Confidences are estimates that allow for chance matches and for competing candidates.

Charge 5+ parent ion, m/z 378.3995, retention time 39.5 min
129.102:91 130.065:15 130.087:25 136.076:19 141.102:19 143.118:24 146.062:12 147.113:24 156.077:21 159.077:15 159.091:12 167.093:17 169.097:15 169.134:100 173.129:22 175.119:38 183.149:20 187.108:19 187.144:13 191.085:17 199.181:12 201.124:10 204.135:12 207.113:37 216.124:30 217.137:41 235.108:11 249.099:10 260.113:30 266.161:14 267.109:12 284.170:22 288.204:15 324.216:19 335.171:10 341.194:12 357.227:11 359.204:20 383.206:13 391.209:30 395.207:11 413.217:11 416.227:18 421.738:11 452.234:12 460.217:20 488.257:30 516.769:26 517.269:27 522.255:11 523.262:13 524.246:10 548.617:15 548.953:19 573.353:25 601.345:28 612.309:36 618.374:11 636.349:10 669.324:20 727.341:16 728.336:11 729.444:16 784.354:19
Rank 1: LMSFRPIK(+57.02)MDAQEHK
Conf.: 35%
Runners-up: (+57.02)-LMSFRPIKMDAQEHK (prob. 20%); LMSFRPIKM(+57.02)DAQEHK (prob. 10%); LMSFRPIKMD(+57.02)AQEHK (prob. 10%); another sequence or form (prob. 25%)
Precursor neutral mass: 1886.961 Da
Identified fragments under the best match: 129.102 is y1-H2O, 130.087 is y1-NH3, 147.113 is y1, 207.113 is y3^2, 217.137 is a2, 266.161 is y2-H2O, 284.170 is y2, 391.209 is internal-SFR, 395.207 is y3-H2O, 413.217 is y3, 522.255 is y8^2, 523.262 is y4-H2O, 524.246 is y4-NH3, 548.617 is y13^3, 548.953 is y13^3 isotope, 612.309 is y5, 727.341 is y6

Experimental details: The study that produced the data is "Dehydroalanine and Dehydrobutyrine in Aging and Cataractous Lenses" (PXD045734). Biological source: Homo sapiens. Conditions of this sample: material: lens fiber cells; extract: urea-insoluble fraction; lens region: cortex. The peptides result from digestion with trypsin. Fragmentation by HCD; spectra measured on Q Exactive.